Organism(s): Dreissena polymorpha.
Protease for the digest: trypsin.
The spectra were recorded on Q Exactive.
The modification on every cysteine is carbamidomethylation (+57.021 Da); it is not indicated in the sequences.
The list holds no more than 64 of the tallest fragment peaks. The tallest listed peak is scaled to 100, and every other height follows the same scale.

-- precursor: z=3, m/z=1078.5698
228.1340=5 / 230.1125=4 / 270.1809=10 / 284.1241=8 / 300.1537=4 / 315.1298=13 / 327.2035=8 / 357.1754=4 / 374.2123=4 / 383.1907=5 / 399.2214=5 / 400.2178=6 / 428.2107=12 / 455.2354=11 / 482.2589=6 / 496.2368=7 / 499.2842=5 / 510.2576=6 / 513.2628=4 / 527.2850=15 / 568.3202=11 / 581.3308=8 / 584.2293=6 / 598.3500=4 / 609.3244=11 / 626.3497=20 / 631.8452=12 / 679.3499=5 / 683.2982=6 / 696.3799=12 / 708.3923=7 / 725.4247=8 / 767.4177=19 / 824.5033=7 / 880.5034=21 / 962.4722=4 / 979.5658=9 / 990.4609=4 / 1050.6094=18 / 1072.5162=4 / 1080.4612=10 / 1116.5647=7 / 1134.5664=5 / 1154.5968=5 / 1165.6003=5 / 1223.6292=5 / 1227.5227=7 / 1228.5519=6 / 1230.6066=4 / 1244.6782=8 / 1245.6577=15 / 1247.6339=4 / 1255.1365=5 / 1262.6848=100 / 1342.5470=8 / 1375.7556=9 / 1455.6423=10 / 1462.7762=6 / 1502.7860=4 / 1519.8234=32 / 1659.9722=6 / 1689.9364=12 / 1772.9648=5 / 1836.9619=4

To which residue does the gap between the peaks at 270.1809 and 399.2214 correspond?
Delta = 129.0405; match: glutamate (E) (residue mass 129.0426).

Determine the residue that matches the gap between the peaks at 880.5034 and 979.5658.
A difference of 99.0624 is observed; it matches valine (V), residue mass 99.0684.

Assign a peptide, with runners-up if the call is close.
VVAENLVSDGATLQM(ox)GIGSIPDAVLAQLGNHK (99%)

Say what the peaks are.
- 1262.68: y12
- 1519.82: y15
- 880.50: y8
- 626.35: b6
- 767.42: y7
- 1050.61: y10
- 1245.66: y12-NH3
- 315.13: internal AEN
- 631.85: y12(2+)
- 428.21: internal AENL
- 696.38: y6
- 1689.94: y17
- 568.32: y5
- 455.24: y4
- 609.32: b6-NH3
- 270.18: b3
- 979.57: y9
- 1375.76: y13
- 725.42: b7
- 1244.68: y12-H2O
- 327.20: internal NLV
- 284.12: internal PDA
- 496.24: b5-NH3
- 708.39: b7-NH3
- 399.22: b4
- 383.19: internal PDAV
- 679.35: y6-NH3
- 228.13: internal NL
- 1255.14: y25(2+)
- 1772.96: y18-CH4SO
- 1502.79: y15-NH3
- 300.15: internal VAE
- 357.18: internal ENL
- 513.26: b5
- 1836.96: y18
- 230.11: internal GAT

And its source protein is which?
Acetyl-CoA hydrolase (DPMN_118907, A0A9D4GI90), residues 236 to 267.

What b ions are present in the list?
b3, b4, b5, b6 and b7.

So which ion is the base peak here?
The ion y12 accounts for m/z 1262.6848: the last 12 residues (PDAVLAQLGNHK), charge 1+.